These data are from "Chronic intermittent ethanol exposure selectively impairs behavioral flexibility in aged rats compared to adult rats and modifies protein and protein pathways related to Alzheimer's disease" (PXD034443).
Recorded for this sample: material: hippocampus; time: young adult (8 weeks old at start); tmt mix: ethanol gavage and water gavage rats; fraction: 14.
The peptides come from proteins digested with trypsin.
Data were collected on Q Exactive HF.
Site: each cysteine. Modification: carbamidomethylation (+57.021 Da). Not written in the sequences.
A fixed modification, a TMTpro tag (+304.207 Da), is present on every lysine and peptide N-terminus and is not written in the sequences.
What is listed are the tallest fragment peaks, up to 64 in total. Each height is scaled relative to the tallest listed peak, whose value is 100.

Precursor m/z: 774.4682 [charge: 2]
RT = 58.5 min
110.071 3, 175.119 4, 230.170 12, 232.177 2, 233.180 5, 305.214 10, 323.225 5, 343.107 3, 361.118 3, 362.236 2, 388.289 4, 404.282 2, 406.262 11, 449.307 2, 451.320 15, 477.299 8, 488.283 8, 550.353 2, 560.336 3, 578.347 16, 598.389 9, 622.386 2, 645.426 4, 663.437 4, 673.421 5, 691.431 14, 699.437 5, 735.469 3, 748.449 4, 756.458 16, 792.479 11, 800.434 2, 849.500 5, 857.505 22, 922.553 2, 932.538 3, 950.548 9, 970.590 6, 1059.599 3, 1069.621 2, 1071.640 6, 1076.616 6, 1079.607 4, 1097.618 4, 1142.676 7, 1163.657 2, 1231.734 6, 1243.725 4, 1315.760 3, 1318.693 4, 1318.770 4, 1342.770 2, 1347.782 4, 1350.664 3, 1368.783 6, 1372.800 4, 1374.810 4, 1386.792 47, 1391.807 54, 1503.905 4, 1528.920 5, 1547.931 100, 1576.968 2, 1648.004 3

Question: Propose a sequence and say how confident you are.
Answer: TATITGTFK
Assignment confidence: confident, 99%
Alternative assignments: n/a

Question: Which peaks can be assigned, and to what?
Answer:
y1: 451.320
y2: 598.389
y3: 699.437
y4: 756.458
y5: 857.505
y6: 970.590
y7: 1071.640
y8: 1142.676
b1: 406.262
b2: 477.299
b3: 578.347
b4: 691.431
b5: 792.479
b6: 849.500
b7: 950.548
b8: 1097.618
b3-H2O: 560.336
b4-H2O: 673.421
b7-H2O: 932.538
b8-H2O: 1079.607
a2: 449.307
a3: 550.353
a4: 663.437
a7: 922.553
a8: 1069.621
parent: 1547.931
cleaved tag: 305.214